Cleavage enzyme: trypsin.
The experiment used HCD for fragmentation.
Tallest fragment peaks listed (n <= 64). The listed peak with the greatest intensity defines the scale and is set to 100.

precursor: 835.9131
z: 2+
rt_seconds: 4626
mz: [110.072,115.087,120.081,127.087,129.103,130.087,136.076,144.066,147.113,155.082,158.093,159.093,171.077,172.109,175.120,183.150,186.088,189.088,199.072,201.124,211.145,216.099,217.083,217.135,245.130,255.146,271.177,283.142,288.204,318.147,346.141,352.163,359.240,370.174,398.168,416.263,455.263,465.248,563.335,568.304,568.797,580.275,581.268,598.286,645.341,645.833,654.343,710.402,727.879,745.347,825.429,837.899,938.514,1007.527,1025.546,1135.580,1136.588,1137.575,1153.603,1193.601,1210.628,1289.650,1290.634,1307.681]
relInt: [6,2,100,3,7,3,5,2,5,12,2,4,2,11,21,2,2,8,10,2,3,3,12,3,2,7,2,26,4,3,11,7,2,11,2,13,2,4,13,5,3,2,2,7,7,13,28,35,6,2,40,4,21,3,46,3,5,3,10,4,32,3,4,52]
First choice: DTFPGQSIDFFGALR, probability 99%
Elemental formula: C77H111N19O23; Cleavages seen: 13 of 14; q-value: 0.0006; Specificity: one end was not made by the enzyme
Assignments: 175.120 y1, 288.204 y2, 359.240 y3, 416.263 y4, 563.335 y5, 710.402 y6, 825.429 y7, 938.514 y8, 1025.546 y9, 1153.603 y10, 1210.628 y11, 1307.681 y12, 654.343 y12²⁺, 727.879 y13²⁺, 217.083 b2, 158.093 y1-NH3, 271.177 y2-NH3, 1007.527 y9-H2O, 1136.588 y10-NH3, 568.304 y10-H2O²⁺, 568.797 y10-NH3²⁺, 1193.601 y11-NH3, 645.341 y12-H2O²⁺, 645.833 y12-NH3²⁺, 199.072 b2-H2O, 346.141 b3-H2O, 189.088 a2, 127.087 internal-PG-CO, 155.082 internal-PG, 186.088 internal-GQ, 201.124 internal-SI, 216.099 internal-QS, 217.135 internal-FP-CO, 245.130 internal-FP, 283.142 internal-PGQ, 370.174 internal-PGQS, 598.286 internal-PGQSID, 120.081 imm(F)